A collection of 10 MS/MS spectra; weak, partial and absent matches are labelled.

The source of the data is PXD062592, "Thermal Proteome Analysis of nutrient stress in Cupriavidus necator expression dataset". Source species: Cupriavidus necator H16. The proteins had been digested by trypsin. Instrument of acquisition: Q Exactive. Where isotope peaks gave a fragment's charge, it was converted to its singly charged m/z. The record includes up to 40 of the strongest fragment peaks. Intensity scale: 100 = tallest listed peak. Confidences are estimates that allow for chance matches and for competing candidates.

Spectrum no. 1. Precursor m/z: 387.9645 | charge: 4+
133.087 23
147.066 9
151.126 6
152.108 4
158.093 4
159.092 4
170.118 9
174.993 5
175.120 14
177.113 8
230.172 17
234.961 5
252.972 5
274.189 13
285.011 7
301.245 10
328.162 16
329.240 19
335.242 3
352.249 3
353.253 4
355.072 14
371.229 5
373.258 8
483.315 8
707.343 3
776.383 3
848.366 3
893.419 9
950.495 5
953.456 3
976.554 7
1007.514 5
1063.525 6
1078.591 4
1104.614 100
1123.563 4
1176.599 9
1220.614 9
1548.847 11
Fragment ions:
* 175.120 = y(1) +R
* 274.189 = y(2) +V
* 373.258 = y(3) +V
* 953.456 = y(8)
* 1123.563 = y(10) +GL
* 1220.614 = y(11) +P
* 329.240 = b(1) +(+229.16)-V
* 483.315 = b(3) +PG
* 1176.599 = b(9)
* 158.093 = y(1)-NH3
* 301.245 = a(1)
* 1548.847 = precursor
* 159.092 = imm(W)
* 230.172 = tag ion
Peptide matches:
  (+229.16)-VPGLWAIGDVVR + a calcium ion in place of two protons (+37.947 Da) (site open) (90%)
Source protein: Dihydrolipoyl dehydrogenase (odhL, P52992)

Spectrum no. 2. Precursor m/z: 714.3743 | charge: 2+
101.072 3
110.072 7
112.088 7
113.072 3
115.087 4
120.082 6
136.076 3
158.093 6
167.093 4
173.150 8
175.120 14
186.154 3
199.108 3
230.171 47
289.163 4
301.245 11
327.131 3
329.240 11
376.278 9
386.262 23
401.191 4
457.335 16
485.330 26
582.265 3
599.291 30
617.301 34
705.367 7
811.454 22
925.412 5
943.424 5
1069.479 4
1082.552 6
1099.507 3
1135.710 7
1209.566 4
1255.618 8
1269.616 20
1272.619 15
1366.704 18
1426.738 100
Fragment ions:
* 175.120 = y(1) +R
* 289.163 = y(3) +GG
* 617.301 = y(6) +P(+15.99)TN
* 943.424 = y(9) +PND
* 1099.507 = y(11) +GV
* 329.240 = b(1) +(+229.16)-V
* 386.262 = b(2) +G
* 485.330 = b(3) +V
* 811.454 = b(6) +PND
* 158.093 = y(1)-NH3
* 599.291 = y(6)-H2O
* 925.412 = y(9)-H2O
* 301.245 = a(1)
* 457.335 = a(3)
* 705.367 = precursor-H2O++
* 327.131 = internal PND
* 112.088 = imm(R-NH3)
* 230.171 = tag ion
Peptide matches:
  (+229.16)-VGVPNDP(+15.99)TNGGR (70%)

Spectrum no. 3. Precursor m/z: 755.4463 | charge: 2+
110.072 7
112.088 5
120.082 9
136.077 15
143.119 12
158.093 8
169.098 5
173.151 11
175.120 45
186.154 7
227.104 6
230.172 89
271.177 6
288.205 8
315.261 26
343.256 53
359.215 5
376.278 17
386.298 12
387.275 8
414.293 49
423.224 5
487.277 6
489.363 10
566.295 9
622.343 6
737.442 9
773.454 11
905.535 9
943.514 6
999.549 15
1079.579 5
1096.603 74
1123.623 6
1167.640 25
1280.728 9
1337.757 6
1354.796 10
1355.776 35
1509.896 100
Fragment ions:
* 175.120 = y(1) +R
* 288.205 = y(2) +L
* 387.275 = y(3) +V
* 773.454 = y(7)
* 999.549 = y(9) +PQ(+0.98)
* 1096.603 = y(10) +P
* 1167.640 = y(11) +A
* 343.256 = b(1) +(+229.16)-L
* 414.293 = b(2) +A
* 737.442 = b(5) +PPQ(+0.98)
* 1123.623 = b(9)
* 158.093 = y(1)-NH3
* 271.177 = y(2)-NH3
* 1079.579 = y(10)-NH3
* 905.535 = b(7)-H2O
* 315.261 = a(1)
* 386.298 = a(2)
* 1509.896 = precursor
* 169.098 = internal AP
* 227.104 = internal PQ(+0.98)
* 423.224 = internal PPQ(+0.98)V
* 112.088 = imm(R-NH3)
* 230.172 = tag ion
Peptide matches:
  (+229.16)-LAPPQ(+0.98)VSAEVLR (98%)
Mods: a TMT 6/10/11-plex tag on the N-terminus and deamidation on Q5; Elemental formula: C65[13C]4H117N16[15N]O20; Precursor error: +1.0 ppm; Intensity explained: 76%; Source protein: Chaperone protein DnaK (dnaK, Q0K757)

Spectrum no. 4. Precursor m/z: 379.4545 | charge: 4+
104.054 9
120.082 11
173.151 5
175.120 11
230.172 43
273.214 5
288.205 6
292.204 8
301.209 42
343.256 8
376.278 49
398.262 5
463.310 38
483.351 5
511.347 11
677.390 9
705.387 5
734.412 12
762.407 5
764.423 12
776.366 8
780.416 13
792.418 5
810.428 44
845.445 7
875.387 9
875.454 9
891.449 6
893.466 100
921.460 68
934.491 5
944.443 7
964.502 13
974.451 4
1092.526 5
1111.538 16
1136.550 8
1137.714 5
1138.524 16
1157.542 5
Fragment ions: no ion series assigned
Peptide matches: no confident match

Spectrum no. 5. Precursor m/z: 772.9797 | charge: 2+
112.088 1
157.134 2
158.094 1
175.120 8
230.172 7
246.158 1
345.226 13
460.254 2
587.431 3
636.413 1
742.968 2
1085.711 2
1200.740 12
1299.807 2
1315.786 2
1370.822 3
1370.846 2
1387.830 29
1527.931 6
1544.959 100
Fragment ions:
* 175.120 = y(1) +R
* 246.158 = y(2) +A
* 345.226 = y(3) +V
* 460.254 = y(4) +D
* 1085.711 = b(5)
* 1200.740 = b(6) +D
* 1299.807 = b(7) +V
* 1370.846 = b(8) +A
* 158.094 = y(1)-NH3
* 1544.959 = precursor
* 112.088 = imm(R-NH3)
* 230.172 = tag ion
Peptide matches:
  (+229.16)-KLK(+229.16)QEDVAR (55%)
  K(+229.16)LK(+229.16)QEDVAR (30%)
Localization is not certain.
Source protein: Helix-turn-helix XRE-family like protein (H16_B1672, Q0K0L7)

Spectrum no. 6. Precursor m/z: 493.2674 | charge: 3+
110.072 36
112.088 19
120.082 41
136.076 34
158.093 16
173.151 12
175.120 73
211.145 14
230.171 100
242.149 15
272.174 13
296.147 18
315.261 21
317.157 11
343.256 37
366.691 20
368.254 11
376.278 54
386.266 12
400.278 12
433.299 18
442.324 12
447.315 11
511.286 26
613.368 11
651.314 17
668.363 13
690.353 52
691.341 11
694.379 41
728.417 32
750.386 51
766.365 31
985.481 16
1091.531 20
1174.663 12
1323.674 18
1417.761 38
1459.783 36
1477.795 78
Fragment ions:
* 175.120 = y(1) +R
* 651.314 = y(5)
* 750.386 = y(6) +V
* 343.256 = b(1) +(+229.16)-I
* 442.324 = b(2) +V
* 728.417 = b(5) +NGD
* 1091.531 = b(8) +VPE(+37.95)
* 158.093 = y(1)-NH3
* 317.157 = y(5)-H2O++
* 366.691 = y(6)-H2O++
* 315.261 = a(1)
* 1477.795 = precursor
* 112.088 = imm(R-NH3)
* 230.171 = tag ion
Peptide matches:
  (+229.16)-IVNGDVPEVLR, carrying a calcium ion in place of two protons (+37.947 Da) at an undetermined site (90%)
Source protein: ATP-dependent Clp protease ATP-binding subunit (clpC2, Q0K1F3)

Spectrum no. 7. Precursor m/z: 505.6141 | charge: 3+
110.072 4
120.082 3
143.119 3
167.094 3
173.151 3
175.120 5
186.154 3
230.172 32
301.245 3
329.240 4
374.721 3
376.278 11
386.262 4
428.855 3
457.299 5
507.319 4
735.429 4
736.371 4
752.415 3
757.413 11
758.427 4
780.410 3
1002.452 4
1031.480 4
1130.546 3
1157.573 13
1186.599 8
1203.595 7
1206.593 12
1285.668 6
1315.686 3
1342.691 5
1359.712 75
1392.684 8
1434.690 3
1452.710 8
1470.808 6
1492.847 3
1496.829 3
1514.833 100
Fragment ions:
* 376.278 = y(1) +K(+229.16)
* 507.319 = y(2) +M
* 735.429 = y(4) +VE
* 1186.599 = y(9)
* 329.240 = b(1) +(+229.16)-V
* 386.262 = b(2) +G
* 457.299 = b(3) +A
* 780.410 = b(6) +ATE(+21.98)
* 301.245 = a(1)
* 752.415 = a(6)
* 1514.833 = precursor
* 230.172 = tag ion
Peptide matches:
  (+229.16)-VGAATEVEMK(+229.16) with a sodium ion in place of a proton (+21.982 Da); the site is not settled (40%)

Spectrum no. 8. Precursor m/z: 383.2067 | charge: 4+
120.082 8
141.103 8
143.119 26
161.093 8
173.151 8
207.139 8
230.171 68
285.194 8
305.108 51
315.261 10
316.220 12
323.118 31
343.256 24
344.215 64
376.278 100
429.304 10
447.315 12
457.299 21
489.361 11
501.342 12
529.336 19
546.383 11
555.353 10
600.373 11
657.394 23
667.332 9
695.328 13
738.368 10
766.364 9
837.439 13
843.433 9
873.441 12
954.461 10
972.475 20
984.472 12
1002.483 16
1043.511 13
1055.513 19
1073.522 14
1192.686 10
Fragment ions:
* 376.278 = y(1) +K(+229.16)
* 447.315 = y(2) +A
* 1002.483 = y(7)
* 1073.522 = y(8) +A
* 344.215 = b(1) +(+229.16)-N
* 457.299 = b(2) +I
* 695.328 = b(4) +AE(+37.95)
* 766.364 = b(5) +A
* 984.472 = y(7)-H2O
* 1055.513 = y(8)-H2O
* 316.220 = a(1)
* 429.304 = a(2)
* 667.332 = a(4)
* 738.368 = a(5)
* 230.171 = tag ion
Peptide matches:
  (+229.16)-NIAEAVMSAK(+229.16) and a calcium ion in place of two protons (+37.947 Da), position not fixed by the fragments (90%)
Source protein: Elongation factor G (fusA, Q0K611)

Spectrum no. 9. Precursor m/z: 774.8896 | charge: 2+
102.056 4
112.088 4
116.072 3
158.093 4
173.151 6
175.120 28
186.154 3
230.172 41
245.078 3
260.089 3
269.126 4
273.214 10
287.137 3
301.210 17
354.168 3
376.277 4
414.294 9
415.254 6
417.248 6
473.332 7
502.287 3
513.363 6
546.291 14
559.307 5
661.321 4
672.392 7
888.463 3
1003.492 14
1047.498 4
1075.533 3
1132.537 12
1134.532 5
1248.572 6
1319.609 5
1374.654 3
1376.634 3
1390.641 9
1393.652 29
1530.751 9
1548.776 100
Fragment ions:
* 175.120 = y(1) +R
* 417.248 = y(3) +IQ(+0.98)
* 546.291 = y(4) +E
* 661.321 = y(5) +D
* 1047.498 = y(9)
* 1134.532 = y(10) +S
* 1248.572 = y(11) +N
* 301.210 = b(1) +(+229.16)-A
* 415.254 = b(2) +N
* 502.287 = b(3) +S
* 559.307 = b(4) +G
* 672.392 = b(5) +L
* 888.463 = b(7) +SE
* 1003.492 = b(8) +D
* 1132.537 = b(9) +E
* 1374.654 = b(11) +IQ(+0.98)
* 158.093 = y(1)-NH3
* 287.137 = y(2)-NH3
* 273.214 = a(1)
* 1548.776 = precursor
* 102.056 = imm(E)
* 112.088 = imm(R-NH3)
* 230.172 = tag ion
Peptide matches:
  (+229.16)-ANSGLSEDEIQ(+0.98)R (99%)
Mods: a TMT 6/10/11-plex tag on the N-terminus and deamidation on Q11; Elemental formula: C60[13C]4H106N17[15N]O26; Precursor error: +1.0 ppm; Intensity explained: 73%; Source protein: Chaperone protein DnaK (dnaK, Q0K757)

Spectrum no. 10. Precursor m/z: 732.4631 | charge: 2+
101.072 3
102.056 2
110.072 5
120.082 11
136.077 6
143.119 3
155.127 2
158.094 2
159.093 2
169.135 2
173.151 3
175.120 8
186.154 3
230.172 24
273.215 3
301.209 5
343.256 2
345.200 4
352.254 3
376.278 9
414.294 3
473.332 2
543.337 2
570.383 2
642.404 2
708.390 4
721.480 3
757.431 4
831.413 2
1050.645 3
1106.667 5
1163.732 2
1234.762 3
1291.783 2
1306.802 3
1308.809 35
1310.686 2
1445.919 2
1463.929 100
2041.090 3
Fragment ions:
* 376.278 = y(1) +K(+229.16)
* 473.332 = y(2) +P
* 1050.645 = y(7)
* 1163.732 = y(8) +I
* 301.209 = b(1) +(+229.16)-A
* 414.294 = b(2) +I
* 273.215 = a(1)
* 1463.929 = precursor
* 230.172 = tag ion
Peptide matches:
  (+229.16)-AILSEILPK(+229.16) with a sodium ion in place of a proton (+21.982 Da) (unlocalised) (35%)